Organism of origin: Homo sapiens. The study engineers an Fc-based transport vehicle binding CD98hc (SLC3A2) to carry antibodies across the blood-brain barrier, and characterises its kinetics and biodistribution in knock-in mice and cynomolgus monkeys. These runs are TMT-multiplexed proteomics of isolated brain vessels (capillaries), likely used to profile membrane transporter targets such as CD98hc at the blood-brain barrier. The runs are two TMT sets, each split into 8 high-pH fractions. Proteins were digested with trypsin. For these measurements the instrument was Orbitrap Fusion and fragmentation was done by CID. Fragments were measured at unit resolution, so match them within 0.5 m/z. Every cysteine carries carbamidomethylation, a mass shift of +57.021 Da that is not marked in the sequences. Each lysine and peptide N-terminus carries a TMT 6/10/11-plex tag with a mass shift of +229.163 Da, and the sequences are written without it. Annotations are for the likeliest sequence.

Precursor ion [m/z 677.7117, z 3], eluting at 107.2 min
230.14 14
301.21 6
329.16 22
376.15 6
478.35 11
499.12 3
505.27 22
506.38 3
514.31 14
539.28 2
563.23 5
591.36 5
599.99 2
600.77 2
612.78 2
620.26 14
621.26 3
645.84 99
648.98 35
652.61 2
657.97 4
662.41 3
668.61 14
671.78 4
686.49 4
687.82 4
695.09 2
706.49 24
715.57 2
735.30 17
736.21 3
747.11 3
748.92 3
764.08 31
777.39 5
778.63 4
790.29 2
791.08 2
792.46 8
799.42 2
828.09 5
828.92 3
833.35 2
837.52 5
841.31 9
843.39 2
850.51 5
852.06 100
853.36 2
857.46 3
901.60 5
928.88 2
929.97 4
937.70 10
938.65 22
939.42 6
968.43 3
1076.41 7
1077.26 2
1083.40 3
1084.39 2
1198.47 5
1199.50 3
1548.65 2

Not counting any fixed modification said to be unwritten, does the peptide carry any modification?
No modification to report.

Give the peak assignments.
376.15: y1; 505.27: y2; 620.26: y3; 735.30: y4; 1076.41: y7; 747.11: y10 2+; 852.06: y12 2+; 329.16: b1; 539.28: b3; 686.49: b4; 799.42: b5; 478.35: b6 2+; 591.36: b8 2+; 648.98: b9 2+; 706.49: b10 2+; 764.08: b11 2+; 301.21: a1; 506.38: y2 13C; 621.26: y3 13C; 736.21: y4 13C; 1077.26: y7 13C

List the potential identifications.
VPLFIRPEDDDEK
ID confidence: near certain

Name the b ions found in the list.
b1, b3, b4, b5, b6, b8, b9, b10 and b11.

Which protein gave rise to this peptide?
Integrin beta-4 (ITGB4, P16144), residues 946 to 958.

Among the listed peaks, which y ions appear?
y1, y2, y3, y4, y7, y10 and y12.

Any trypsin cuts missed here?
Count: 0.